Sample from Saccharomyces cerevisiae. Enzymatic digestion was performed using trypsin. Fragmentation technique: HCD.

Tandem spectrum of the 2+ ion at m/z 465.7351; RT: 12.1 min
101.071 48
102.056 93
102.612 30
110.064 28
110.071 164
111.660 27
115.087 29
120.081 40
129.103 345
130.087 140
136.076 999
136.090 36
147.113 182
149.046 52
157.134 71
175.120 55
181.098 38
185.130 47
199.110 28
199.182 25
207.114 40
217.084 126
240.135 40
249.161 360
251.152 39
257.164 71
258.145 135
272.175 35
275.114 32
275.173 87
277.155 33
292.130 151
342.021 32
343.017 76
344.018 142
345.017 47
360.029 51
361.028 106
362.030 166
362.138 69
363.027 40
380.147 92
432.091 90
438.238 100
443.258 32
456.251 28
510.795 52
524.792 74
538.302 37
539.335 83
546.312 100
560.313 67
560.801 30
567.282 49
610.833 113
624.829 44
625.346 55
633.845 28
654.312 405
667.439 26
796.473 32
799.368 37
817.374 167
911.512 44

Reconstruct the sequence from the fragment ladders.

A precursor at m/z 465.7351 with charge 2+ means a neutral mass of 929.456 Da.

y series, read from the C-terminus, beginning at water plus a proton (19.018):
y1 147.113: +128.095 = K
y2 275.173: +128.060 = Q
y3 438.238: +163.065 = Y
y4 567.282: +129.044 = E
y5 654.312: +87.030 = S
y6 817.374: +163.062 = Y
Subtracting the last y ion from MH+: 113.09 = L/I

The matching peptide is LYSEYQK; 929.449 Da is its calculated mass. The masses do not tell L from I, so that choice is not read from the ladders.

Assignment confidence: confident, 99%
Fragment assignments: 136.076 = immonium Y, 654.312 = y5, 249.161 = a2, 129.103 = y1-H2O, 147.113 = y1, 817.374 = y6, 292.130 = YQ internal, 130.087 = y1-NH3, 258.145 = y2-NH3, 217.084 = SE internal, 438.238 = y3, 102.056 = immonium E, 380.147 = YSE internal, 275.173 = y2, 257.164 = y2-H2O, 362.138 = YSE-H2O internal, 567.282 = y4, 101.071 = immonium Q, 799.368 = y6-H2O, 277.155 = b2